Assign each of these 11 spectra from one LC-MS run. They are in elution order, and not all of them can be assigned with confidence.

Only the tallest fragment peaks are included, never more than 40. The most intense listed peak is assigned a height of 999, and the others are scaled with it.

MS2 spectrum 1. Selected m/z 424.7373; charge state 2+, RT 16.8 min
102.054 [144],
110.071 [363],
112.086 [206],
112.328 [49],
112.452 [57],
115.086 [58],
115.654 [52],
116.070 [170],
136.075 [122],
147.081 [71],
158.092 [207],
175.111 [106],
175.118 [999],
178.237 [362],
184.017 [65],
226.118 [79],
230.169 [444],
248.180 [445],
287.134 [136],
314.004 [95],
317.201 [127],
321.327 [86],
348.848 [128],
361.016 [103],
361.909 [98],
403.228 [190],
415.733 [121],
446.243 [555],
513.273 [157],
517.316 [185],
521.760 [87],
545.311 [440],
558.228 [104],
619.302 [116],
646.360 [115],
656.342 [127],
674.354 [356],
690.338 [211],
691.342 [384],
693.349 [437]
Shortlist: unidentified
Observed mass: 847.460 Da

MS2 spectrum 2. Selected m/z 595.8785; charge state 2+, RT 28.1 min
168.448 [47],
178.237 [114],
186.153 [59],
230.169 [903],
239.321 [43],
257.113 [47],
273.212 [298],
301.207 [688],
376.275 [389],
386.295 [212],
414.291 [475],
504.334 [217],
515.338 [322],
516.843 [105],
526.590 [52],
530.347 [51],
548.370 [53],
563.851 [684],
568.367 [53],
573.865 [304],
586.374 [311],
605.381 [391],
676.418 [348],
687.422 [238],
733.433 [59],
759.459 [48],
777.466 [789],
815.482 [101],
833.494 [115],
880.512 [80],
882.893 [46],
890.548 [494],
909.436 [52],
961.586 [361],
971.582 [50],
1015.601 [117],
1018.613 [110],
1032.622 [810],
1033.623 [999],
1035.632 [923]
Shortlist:
#1 [TMT6plex]-ALSSVAGK[TMT6plex]: tentative
Observed mass: 1189.742 Da
Fragment ions: intact tag at 230.169; a1 at 273.212; b1 at 301.207; y1 at 376.275; a2 at 386.295; b2 at 414.291; y3 at 504.334; y4-NH3 at 586.374; b5 at 687.422; y6-H2O at 759.459; y6 at 777.466; b7 at 815.482; y7 at 890.548

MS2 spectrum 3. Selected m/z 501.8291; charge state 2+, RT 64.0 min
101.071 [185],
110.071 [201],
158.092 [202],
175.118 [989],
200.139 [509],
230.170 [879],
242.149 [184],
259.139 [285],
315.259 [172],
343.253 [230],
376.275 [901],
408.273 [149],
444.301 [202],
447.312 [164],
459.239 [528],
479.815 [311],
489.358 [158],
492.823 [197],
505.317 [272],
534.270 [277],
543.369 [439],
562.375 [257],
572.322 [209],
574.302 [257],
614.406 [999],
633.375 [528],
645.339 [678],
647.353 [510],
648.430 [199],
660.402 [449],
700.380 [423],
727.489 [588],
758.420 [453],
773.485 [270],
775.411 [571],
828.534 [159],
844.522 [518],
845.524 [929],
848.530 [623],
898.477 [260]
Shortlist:
#1 [TMT6plex]-LTVALTR: good
Modified residues: a TMT 6/10/11-plex tag on the N-terminus
Chemical formula: C42[13C]4H84N11[15N]O12
Theoretical neutral mass: 1001.6436 Da
Precursor error: +0.0 ppm
Bonds covered: 6 of 6
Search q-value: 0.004
Source protein: Fibronectin (FN1, A0ABI7ZUC0)
Observed mass: 1001.644 Da
Order not shown by the fragments: none
Fragment ions: y1-NH3 at 158.092; y1 at 175.118; intact tag at 230.170; y2-NH3 at 259.139; a1 at 315.259; b1 at 343.253; b2 at 444.301; prec-H2O++ at 492.823; b3 at 543.369; b4 at 614.406; y6 at 660.402; b5 at 727.489; b6 at 828.534

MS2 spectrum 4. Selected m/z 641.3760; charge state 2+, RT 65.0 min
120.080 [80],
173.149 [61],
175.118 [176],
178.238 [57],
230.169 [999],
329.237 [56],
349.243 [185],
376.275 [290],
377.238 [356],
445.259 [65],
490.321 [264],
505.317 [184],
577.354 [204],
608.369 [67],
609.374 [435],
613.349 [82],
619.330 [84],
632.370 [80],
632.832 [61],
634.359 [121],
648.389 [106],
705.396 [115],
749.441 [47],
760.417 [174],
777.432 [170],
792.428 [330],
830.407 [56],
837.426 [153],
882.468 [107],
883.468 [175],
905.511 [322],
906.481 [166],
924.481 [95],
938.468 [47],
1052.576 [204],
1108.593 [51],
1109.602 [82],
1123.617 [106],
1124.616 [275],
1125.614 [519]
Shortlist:
#1 [TMT6plex]-YLAAEEK[TMT6plex]: fair
Observed mass: 1280.737 Da
Fragment ions: intact tag at 230.169; y1 at 376.275; y6++ at 445.259; y2 at 505.317; b3 at 577.354; prec-H2O++ at 632.370; y3 at 634.359; b4 at 648.389; y4 at 705.396; a5 at 749.441; b5 at 777.432; b6 at 906.481

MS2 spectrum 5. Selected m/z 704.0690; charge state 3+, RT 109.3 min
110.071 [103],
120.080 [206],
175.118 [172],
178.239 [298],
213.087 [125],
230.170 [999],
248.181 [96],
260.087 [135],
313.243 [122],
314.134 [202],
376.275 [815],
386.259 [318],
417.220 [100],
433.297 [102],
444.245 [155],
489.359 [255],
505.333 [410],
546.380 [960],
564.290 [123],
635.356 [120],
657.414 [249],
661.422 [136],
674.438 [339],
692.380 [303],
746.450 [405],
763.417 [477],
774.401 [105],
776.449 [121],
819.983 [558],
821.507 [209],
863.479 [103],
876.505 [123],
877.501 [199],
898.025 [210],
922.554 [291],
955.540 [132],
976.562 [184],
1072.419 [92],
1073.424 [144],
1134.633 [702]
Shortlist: unknown
Observed mass: 2109.185 Da

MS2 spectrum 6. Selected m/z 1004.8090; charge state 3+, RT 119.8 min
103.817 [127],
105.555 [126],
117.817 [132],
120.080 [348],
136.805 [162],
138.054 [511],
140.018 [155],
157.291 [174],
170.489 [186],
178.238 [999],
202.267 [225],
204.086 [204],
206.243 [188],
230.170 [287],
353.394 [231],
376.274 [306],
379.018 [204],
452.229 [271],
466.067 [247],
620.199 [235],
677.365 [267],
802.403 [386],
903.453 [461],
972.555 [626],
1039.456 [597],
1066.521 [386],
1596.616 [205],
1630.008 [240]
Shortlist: unknown
Observed mass: 3011.405 Da

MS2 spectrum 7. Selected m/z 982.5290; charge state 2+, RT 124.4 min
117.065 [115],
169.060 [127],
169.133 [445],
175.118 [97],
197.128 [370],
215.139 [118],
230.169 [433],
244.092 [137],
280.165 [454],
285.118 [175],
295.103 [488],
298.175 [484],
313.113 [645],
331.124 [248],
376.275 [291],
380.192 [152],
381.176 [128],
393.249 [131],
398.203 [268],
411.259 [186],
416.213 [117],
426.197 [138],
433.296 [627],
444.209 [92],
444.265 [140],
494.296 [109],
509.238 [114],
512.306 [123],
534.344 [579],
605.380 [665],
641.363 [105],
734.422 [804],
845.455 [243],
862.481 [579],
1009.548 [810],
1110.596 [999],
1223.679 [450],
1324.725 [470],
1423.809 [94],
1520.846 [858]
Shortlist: no confident match
Observed mass: 1963.043 Da

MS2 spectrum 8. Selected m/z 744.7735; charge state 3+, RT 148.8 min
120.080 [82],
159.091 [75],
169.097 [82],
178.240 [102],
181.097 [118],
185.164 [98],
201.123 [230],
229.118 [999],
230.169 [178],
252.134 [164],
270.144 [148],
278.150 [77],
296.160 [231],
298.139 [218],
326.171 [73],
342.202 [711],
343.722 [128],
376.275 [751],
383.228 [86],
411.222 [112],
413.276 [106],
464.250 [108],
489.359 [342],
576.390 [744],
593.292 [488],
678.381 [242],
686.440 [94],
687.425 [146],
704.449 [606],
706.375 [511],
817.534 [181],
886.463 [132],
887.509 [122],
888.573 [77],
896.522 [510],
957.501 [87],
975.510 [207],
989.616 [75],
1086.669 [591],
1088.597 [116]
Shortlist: unidentified
Observed mass: 2231.299 Da

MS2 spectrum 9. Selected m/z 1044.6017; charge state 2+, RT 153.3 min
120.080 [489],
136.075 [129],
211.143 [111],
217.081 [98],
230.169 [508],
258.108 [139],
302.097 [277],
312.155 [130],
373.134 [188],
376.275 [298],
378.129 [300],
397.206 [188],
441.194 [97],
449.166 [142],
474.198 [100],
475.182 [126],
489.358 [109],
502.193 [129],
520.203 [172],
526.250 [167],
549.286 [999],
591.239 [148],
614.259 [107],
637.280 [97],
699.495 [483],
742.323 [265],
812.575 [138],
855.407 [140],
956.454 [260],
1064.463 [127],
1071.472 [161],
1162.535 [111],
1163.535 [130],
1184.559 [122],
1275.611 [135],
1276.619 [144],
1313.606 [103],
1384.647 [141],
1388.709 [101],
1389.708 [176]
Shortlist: no confident match
Observed mass: 2087.189 Da

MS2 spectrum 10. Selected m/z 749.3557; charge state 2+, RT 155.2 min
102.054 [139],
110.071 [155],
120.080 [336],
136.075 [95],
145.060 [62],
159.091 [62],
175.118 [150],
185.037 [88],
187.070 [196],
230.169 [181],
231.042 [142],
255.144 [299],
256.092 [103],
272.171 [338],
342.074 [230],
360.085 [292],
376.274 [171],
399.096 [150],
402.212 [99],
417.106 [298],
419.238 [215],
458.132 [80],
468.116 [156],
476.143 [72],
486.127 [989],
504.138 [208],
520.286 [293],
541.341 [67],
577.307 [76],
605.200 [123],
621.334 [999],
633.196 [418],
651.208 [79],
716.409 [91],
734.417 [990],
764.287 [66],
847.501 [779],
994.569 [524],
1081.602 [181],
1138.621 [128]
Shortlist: unknown
Observed mass: 1496.697 Da

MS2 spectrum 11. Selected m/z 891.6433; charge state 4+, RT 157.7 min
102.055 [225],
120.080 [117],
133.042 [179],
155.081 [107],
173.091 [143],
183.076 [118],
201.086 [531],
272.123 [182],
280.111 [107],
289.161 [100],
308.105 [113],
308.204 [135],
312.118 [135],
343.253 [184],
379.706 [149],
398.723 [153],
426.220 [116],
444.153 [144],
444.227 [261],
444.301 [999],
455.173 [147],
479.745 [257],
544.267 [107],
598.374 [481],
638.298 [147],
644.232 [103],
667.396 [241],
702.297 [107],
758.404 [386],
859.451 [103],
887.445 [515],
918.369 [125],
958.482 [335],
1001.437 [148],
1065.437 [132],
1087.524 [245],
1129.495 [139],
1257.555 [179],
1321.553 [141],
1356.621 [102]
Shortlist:
#1 [TMT6plex]-LTPGC[Carbamidomethyl]EAEAEAEAMC[Carbamidomethyl]FFVQQFTDM[Oxidation]EHNR: good
Modified residues: a TMT 6/10/11-plex tag on the N-terminus, carbamidomethylation on C5, carbamidomethylation on C15 and oxidation on M24
Chemical formula: C148[13C]4H228N39[15N]O51S4
Theoretical neutral mass: 3562.5465 Da
Precursor error: -0.7 ppm
Bonds covered: 13 of 27
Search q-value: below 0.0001
Source protein: Fatty acid synthase (FASN, A0ABI7YDG3)
Observed mass: 3562.544 Da
Order not shown by the fragments: P3-G4, A9-V18, T22-D23, M24-E25, N27-R28
Fragment ions: Imm-E at 102.055; Imm-F at 120.080; Imm-C(cam) at 133.042; internal-PG at 155.081; internal-EA-CO at 173.091; internal-EA-H2O at 183.076; internal-EA at 201.086; internal-AEA at 272.123; internal-C[Carbamidomethyl]F-CO at 280.111; y2 at 289.161; internal-C[Carbamidomethyl]F at 308.105; b1 at 343.253; y3 at 426.220; internal-PGC[Carbamidomethyl]E at 444.153; b2 at 444.301; internal-C[Carbamidomethyl]FF at 455.173; b4 at 598.374; y5-CH4SO at 638.298; internal-PGC[Carbamidomethyl]EAE at 644.232; y5 at 702.297; b5 at 758.404; a6 at 859.451; b6 at 887.445; y7 at 918.369; b7 at 958.482; y8-CH4SO at 1001.437; y8 at 1065.437; b8 at 1087.524; y9-CH4SO at 1129.495; y10-CH4SO at 1257.555; y10 at 1321.553; y11-CH4SO at 1356.621

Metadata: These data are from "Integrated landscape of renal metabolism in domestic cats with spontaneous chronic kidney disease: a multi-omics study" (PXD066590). The sample comes from Felis catus. Recorded for this sample: material: kidney cortex. The proteins were cleaved with trypsin. MS/MS acquired on Orbitrap Fusion Lumos.